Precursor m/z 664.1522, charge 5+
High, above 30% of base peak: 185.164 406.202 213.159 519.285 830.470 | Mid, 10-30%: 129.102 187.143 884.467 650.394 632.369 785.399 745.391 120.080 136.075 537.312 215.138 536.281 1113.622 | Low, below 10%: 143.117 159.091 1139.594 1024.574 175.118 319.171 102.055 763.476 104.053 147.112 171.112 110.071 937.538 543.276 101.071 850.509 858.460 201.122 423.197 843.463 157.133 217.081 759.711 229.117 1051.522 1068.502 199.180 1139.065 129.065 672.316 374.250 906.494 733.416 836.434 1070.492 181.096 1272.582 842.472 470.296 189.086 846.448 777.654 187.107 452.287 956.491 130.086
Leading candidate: VLEKDAEVIVDWRPLDDALDSSSILYARK (0.90)
Modified residues: none
Formula: C148H238N38O48
Monoisotopic mass: 3315.7351 Da
Mass error: -3.1 ppm
Backbone bonds with an ion: 13 of 28
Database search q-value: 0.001
Stretches of unproven order: V1-L2, E3-K4, D5-E7, I9-L19, A27-R28
Matched peaks: y1 (147.112) | y3 (374.250) | y4 (537.312) | y5 (650.394) | y6 (763.476) | y7 (850.509) | y8 (937.538) | y9 (1024.574) | y10 (1139.594) | b2 (213.159) | b4 (470.296) | b7 (785.399) | b8 (884.467) | y1-H2O (129.102) | y1-NH3 (130.086) | b4-H2O (452.287) | a2 (185.164) | int. SI (201.122) | int. EV (229.117) | imm. E (102.055) | imm. Y (136.075) | imm. W (159.091)

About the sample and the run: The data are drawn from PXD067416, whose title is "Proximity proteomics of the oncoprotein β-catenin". The sample was sourced from Homo sapiens. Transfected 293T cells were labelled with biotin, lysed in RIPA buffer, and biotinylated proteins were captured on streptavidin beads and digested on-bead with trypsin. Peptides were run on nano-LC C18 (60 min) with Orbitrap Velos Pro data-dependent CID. Digest: trypsin. MS/MS on LTQ Orbitrap Velos, fragmentation by HCD.